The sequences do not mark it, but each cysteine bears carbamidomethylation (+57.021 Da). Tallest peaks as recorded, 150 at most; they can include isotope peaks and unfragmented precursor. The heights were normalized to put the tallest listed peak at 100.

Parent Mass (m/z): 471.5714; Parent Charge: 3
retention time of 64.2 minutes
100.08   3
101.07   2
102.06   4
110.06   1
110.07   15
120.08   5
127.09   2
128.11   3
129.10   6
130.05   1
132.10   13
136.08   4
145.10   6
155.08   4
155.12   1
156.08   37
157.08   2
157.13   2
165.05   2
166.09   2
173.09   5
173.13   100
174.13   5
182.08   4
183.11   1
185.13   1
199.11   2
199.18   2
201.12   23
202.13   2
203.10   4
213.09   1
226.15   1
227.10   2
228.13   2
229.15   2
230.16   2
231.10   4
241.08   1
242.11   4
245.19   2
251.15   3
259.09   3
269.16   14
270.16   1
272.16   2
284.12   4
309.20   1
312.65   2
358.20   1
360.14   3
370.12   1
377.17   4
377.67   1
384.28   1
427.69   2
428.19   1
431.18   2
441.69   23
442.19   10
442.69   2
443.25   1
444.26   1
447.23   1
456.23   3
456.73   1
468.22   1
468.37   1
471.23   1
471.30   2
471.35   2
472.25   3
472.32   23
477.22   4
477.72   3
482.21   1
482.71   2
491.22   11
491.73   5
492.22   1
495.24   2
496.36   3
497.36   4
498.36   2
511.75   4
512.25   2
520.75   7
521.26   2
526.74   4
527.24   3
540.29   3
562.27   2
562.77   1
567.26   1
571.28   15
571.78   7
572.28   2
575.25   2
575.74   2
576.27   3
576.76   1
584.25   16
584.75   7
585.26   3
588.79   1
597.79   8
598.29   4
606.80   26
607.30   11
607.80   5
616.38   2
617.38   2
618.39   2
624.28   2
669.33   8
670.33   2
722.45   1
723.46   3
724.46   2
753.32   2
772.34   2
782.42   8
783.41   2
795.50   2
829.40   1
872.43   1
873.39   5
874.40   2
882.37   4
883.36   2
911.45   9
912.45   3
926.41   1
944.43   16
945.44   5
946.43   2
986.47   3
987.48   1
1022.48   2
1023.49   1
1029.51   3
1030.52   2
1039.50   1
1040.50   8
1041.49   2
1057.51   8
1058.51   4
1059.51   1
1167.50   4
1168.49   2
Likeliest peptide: SLATEEIERDLH, 0.99
Mods: none | Molecular formula: C59H97N17O23 | Calculated mass: 1411.6943 Da | Protein: TBC1 domain family member 9B (TBC1D9B, Q66K14) | Protein positions: 547-558 | Measured neutral mass: 1411.692 Da | Cleavage: one end was not made by the enzyme
Annotation:
156.08	y(1)
269.16	y(2)
540.29	y(4)
669.33	y(5)
782.42	y(6)
911.45	y(7)
456.23	y(7)^2
1040.50	y(8)
520.75	y(8)^2
571.28	y(9)^2
606.80	y(10)^2
201.12	b(2)
272.16	b(3)
1029.51	b(9)
251.15	y(2)-H2O
447.23	y(7)-H2O^2
1022.48	y(8)-H2O
511.75	y(8)-H2O^2
562.27	y(9)-H2O^2
597.79	y(10)-H2O^2
183.11	b(2)-H2O
173.13	a(2)
145.10	int. AT-CO
155.08	int. AT-H2O
157.13	int. LA-CO
173.09	int. AT
185.13	int. LA
203.10	int. TE-CO
213.09	int. TE-H2O
231.10	int. TE
241.08	int. EE-H2O
259.09	int. EE
360.14	int. TEE
431.18	int. ATEE
102.06	immonium E
110.07	immonium H
157.08	y(1) 13C
174.13	a(2) 13C
202.13	b(2) 13C
270.16	y(2) 13C
456.73	y(7)^2 13C
512.25	y(8)-H2O^2 13C
521.26	y(8)^2 13C
562.77	y(9)-H2O^2 13C
571.78	y(9)^2 13C
572.28	y(9)^2 13C2
598.29	y(10)-H2O^2 13C
607.30	y(10)^2 13C
607.80	y(10)^2 13C2
670.33	y(5) 13C
783.41	y(6) 13C
912.45	y(7) 13C
1023.49	y(8)-H2O 13C
1030.52	b(9) 13C

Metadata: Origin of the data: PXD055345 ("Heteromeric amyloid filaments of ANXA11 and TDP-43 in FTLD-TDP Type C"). Sample origin: Homo sapiens. Sample conditions: material: prefrontal cortex, sarkosyl-insoluble filament extract; clinical group: FTLD-TDP type C; extract: sarkosyl-insoluble, chymotrypsin digest; fraction: 1. Digestion of the proteins employed chymotrypsin. Spectra from Q Exactive Plus, fragmentation method HCD.